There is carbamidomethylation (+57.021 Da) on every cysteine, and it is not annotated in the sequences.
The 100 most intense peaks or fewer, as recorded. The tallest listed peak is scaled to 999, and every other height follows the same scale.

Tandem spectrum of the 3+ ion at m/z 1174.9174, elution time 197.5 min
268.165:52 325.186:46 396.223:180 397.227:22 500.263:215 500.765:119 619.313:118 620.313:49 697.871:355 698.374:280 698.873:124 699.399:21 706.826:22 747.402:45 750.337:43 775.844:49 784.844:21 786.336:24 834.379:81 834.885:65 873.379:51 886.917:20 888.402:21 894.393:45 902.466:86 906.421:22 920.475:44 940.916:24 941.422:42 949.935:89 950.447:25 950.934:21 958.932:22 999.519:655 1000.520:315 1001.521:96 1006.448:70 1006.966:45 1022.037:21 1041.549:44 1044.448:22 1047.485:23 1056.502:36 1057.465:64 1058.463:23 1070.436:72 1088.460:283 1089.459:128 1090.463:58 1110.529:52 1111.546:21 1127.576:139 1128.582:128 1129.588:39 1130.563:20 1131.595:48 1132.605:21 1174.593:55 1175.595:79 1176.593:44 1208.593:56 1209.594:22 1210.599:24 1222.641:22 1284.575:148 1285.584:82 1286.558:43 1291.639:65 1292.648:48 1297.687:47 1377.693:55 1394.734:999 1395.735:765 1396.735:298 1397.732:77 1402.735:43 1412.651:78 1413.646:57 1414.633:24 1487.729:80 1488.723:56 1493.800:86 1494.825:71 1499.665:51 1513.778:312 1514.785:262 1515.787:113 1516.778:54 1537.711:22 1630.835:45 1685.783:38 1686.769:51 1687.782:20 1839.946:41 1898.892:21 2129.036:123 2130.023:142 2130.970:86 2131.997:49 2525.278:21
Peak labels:
| m/z | ion |
|---|---|
| 1394.734 | y14 |
| 1395.735 | y14 iso1 |
| 999.519 | y10 |
| 697.871 | y14^2+ |
| 1000.520 | y10 iso1 |
| 1396.735 | y14 iso2 |
| 1088.460 | b13 |
| 698.374 | y14^2+ iso1 |
| 500.263 | y10^2+ |
| 396.223 | int PGIQ |
| 1284.575 | b15 |
| 2130.023 | b24 iso1 |
| 1127.576 | y11 |
| 1089.459 | b13 iso1 |
| 1128.582 | y11 iso1 |
| 698.873 | y14^2+ iso2 |
| 2129.036 | b24 |
| 500.765 | y10^2+ iso1 |
| 619.313 | y6 |
| 1001.521 | y10 iso2 |
| 949.935 | b22-H2O^2+ |
| 1493.800 | y15 |
| 902.466 | y9 |
| 1285.584 | b15 iso1 |
| 834.379 | b19-H2O^2+ |
| 1412.651 | b16 |
| 1397.732 | y14 iso3 |
| 1070.436 | b13-H2O |
| 834.885 | b19-H2O^2+ iso1 |
| 1090.463 | b13 iso2 |
| 1413.646 | b16 iso1 |
| 1377.693 | y14-NH3 |
| 268.165 | int PGI |
| 873.379 | b10 |
| 1499.665 | b17 |
| 620.313 | y6 iso1 |
| 1297.687 | y13 |
| 325.186 | int PVQ |
| 1006.966 | b23-NH3^2+ |
| 747.402 | y15^2+ |
| 750.337 | b17^2+ |
| 1129.588 | y11 iso2 |
| 1685.783 | b19 |
| 1056.502 | b24-NH3^2+ |
| 786.336 | b9 |
| 958.932 | b22^2+ |
| 397.227 | int PGIQ iso1 |
| 706.826 | b16^2+ |
| 1222.641 | y12-H2O |
| 906.421 | b21-H2O^2+ |
| 784.844 | b18-H2O^2+ |
| 886.917 | b20^2+ |
Suggested sequence: HGVSSGSSSSGGTPVQSSVSGSLVPGIQPPSVGQATSR - 99%
Modified residues: none | Theoretical neutral mass: 3521.7346 Da | Order not shown by the fragments: H1-S9, G11-T13, P14-V15, S18-V19, G21-S22, G26-I27, P30-V32, G33-R38

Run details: Derived from Homo sapiens. Digestion of the proteins employed trypsin. Fragmentation type: HCD.